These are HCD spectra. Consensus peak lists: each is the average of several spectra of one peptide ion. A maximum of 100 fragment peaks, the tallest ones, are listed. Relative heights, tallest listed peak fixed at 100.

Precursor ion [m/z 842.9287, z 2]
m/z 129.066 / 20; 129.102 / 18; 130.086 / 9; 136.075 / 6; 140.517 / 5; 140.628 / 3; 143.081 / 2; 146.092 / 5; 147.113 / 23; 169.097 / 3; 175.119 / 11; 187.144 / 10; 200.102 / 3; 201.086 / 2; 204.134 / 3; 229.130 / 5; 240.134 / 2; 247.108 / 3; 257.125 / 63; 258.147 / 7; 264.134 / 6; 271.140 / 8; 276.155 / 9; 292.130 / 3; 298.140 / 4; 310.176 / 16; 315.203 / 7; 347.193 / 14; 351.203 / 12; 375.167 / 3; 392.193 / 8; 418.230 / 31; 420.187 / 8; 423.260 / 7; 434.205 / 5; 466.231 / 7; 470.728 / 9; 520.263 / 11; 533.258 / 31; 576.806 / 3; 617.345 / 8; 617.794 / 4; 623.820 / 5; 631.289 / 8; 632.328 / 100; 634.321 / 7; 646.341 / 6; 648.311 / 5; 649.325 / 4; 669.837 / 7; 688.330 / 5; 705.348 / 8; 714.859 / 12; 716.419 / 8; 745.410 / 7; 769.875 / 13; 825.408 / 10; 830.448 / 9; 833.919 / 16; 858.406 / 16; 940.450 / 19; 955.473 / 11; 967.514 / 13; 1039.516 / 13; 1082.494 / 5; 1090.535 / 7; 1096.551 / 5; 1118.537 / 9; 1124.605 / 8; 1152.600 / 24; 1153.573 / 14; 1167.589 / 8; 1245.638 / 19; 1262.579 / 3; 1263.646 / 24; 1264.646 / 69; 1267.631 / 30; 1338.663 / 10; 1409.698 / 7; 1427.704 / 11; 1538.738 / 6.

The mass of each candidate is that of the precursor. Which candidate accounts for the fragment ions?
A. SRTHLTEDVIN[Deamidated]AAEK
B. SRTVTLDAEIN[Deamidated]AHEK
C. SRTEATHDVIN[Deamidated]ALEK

A. Matched b and y ions per candidate: 22 for A, 6 for B and 10 for C.

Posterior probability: 98%
Peak identities: {"147.113": "y(1)", "276.155": "y(2)", "347.193": "y(3)", "418.230": "y(4)", "533.258": "y(5)", "646.341": "y(6)", "745.410": "y(7)", "1090.535": "y(10)", "940.450": "b(8)", "470.728": "b(8)++", "1039.516": "b(9)", "520.263": "b(9)++", "1152.600": "b(10)", "576.806": "b(10)++", "1267.631": "b(11)", "634.321": "b(11)++", "1338.663": "b(12)", "669.837": "b(12)++", "1409.698": "b(13)", "705.348": "b(13)++", "1538.738": "b(14)", "769.875": "b(14)++", "129.102": "y(1)-H2O", "130.086": "y(1)-NH3", "258.147": "y(2)-H2O", "1124.605": "a(10)", "833.919": "parent-H2O++"}